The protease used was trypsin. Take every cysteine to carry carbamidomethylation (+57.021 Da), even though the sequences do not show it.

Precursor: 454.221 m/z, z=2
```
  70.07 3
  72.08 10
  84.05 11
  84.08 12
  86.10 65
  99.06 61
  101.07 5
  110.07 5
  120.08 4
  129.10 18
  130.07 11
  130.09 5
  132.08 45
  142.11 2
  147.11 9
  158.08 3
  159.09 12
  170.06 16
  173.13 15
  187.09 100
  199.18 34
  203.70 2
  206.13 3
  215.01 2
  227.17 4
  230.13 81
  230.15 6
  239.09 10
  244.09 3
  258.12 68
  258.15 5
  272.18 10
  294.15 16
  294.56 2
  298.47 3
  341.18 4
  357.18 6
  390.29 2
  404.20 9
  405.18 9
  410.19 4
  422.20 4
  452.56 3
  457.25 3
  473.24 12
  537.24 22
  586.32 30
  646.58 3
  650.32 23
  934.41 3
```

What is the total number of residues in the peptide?
Residue count: 7.

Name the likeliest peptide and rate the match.
AWIDQM[Oxidation]K [99%]

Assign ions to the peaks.
a2 = 230.13, b2 = 258.12, immonium L/I = 86.10, y5-CH4SO = 586.32, y5 = 650.32, y4 = 537.24, y1-H2O = 129.10, y2 = 294.15, y4-CH4SO = 473.24, immonium W = 159.09, immonium K-NH3 = 84.08, immonium Q-NH3 = 84.05, y1 = 147.11, y3-H2O = 404.20, y3-NH3 = 405.18, y2-CH4SO = 230.15, internal IDQ = 357.18, y1-NH3 = 130.09, immonium Q = 101.07, y6-NH3^2+ = 410.19, y3 = 422.20

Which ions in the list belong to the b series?
b2.